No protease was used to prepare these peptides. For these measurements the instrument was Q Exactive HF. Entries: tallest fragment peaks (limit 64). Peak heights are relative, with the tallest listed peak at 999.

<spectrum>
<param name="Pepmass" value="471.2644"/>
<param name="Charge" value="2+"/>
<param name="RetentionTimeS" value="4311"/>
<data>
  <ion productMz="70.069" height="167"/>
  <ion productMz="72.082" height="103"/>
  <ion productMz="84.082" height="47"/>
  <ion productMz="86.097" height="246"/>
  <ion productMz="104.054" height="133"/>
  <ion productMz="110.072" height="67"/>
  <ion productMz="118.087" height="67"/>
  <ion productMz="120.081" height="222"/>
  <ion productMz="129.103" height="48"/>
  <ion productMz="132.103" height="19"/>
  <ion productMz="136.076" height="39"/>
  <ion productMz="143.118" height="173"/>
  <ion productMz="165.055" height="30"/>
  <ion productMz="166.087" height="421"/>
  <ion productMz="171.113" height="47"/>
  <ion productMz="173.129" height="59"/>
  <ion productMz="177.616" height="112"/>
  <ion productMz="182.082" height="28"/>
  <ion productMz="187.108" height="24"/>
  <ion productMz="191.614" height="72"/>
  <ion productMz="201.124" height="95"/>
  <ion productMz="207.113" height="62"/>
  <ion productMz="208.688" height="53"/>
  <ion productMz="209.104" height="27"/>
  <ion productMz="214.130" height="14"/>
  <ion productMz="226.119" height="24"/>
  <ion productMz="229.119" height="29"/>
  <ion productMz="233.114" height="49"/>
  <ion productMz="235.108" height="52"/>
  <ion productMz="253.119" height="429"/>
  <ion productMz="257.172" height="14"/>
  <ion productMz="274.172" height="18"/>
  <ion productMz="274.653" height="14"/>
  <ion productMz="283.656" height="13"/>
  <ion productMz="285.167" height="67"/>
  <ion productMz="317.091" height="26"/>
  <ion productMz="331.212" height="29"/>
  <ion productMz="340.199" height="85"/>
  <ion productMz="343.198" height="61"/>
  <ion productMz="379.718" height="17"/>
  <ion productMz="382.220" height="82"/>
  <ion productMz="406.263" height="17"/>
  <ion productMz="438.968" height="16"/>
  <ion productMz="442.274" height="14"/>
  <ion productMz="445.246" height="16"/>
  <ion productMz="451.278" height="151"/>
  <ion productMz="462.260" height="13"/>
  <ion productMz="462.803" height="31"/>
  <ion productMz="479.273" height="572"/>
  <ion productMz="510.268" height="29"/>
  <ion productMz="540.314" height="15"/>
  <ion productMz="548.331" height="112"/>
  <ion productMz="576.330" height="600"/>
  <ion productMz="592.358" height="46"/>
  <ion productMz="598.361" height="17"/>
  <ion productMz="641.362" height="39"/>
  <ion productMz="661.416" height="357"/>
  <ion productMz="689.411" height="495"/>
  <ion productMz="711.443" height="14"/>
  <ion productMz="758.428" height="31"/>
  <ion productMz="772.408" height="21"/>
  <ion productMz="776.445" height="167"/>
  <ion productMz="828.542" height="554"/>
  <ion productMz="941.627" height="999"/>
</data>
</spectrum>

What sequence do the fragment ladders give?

The uncharged mass of the precursor at m/z 471.2644 (2+) is 940.514 Da.

b series, N-terminal residue first, counted from a proton (1.007):
b2 214.130: +213.123 = a mass that would fit G + R, or N + V
b3 285.167: +71.037 = A
b4 382.220: +97.053 = P
b5 479.273: +97.053 = P
b6 576.330: +97.057 = P
b7 689.411: +113.081 = L/I
b8 776.445: +87.034 = S
Step from the final b ion to the whole peptide (MH+ - H2O): 147.07 = F

Sequence with mass gaps: [gap 213.123]APPPLSF. Leu and Ile weigh the same, so both are written L.

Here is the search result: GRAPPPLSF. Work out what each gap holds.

213.123: GR, 213.123 by calculation
Whole peptide: calculated 940.513 Da, measured 940.514.

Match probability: 0.99
What each peak is: immonium L/I at 86.097, immonium F at 120.081, y1 at 166.087, internal LS-CO at 173.129, b4++ at 191.614, internal LS at 201.124, b2 at 214.130, y2-H2O at 235.108, y2 at 253.119, a3 at 257.172, b3 at 285.167, b8-H2O++ at 379.718, b4 at 382.220, y4-H2O at 445.246, a5 at 451.278, precursor-H2O++ at 462.260, b5 at 479.273, a6 at 548.331, b6 at 576.330, a7 at 661.416, b7 at 689.411, b8-H2O at 758.428, b8 at 776.445